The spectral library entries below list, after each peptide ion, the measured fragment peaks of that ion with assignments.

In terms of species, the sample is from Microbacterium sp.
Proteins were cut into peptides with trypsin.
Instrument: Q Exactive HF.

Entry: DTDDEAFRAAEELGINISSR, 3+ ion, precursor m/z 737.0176
157.134 [2.6]
171.077 [2.9]
171.113 [3.5] = int LG
173.093 [2.8]
173.128 [2.8]
175.119 [17.7] = y1
189.087 [45.7] = a2
199.071 [19.3] = b2-H2O
200.139 [3.8] = int IN-CO
217.082 [24.2] = b2
228.134 [4.5] = int IN
241.082 [2.9] = int EE-H2O
245.078 [3.8] = int DE
259.092 [3.8] = int EE
262.152 [11.8] = y2
274.188 [3.7]
285.155 [5.6] = int GIN
314.099 [5.5] = b3-H2O
316.114 [3.3] = int DEA
349.181 [18.5] = y3
360.105 [3.9] = int DDE
447.137 [5.4] = b4
462.269 [16.9] = y4
575.290 [3.0]
576.310 [52.0] = y5
689.396 [17.8] = y6
729.385 [4.3] = y7-NH3
734.305 [3.7]
745.399 [3.1]
746.415 [100.0] = y7
775.372 [5.2]
859.494 [19.7] = y8
950.387 [4.1] = b8
972.572 [3.5]
988.541 [11.0] = y9
1021.419 [4.7] = b9
1092.467 [8.5] = b10
1117.588 [11.0] = y10
1134.488 [3.4]
1221.503 [14.9] = b11
1322.545 [4.0] = a12
1350.542 [33.7] = b12
1520.656 [10.8] = b14
1521.635 [3.7]
Posterior probability: 99%

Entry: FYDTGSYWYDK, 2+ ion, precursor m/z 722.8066
103.055 [6.1]
110.072 [2.5]
119.050 [1.8]
120.081 [100.0] = immonium F
129.102 [12.5] = y1-H2O
130.086 [2.0] = y1-NH3
136.076 [77.4] = immonium Y
147.113 [6.7] = y1
159.092 [5.9] = immonium W
185.165 [1.7]
217.082 [2.8] = int DT
262.140 [7.8] = y2
279.097 [2.4] = int YD
283.144 [50.6] = a2
283.178 [2.5]
308.126 [1.6] = int GSY
311.140 [3.3] = b2
350.151 [2.8] = int YW
425.200 [13.6] = y3
426.168 [2.2] = b3
506.186 [2.2]
611.278 [13.5] = y4
774.349 [2.5] = y5
861.393 [1.8]
918.408 [9.6] = y7
1019.447 [8.8] = y8
1116.472 [2.8] = y9-H2O
1134.474 [19.9] = y9
1297.536 [2.9] = y10
Posterior probability: 99%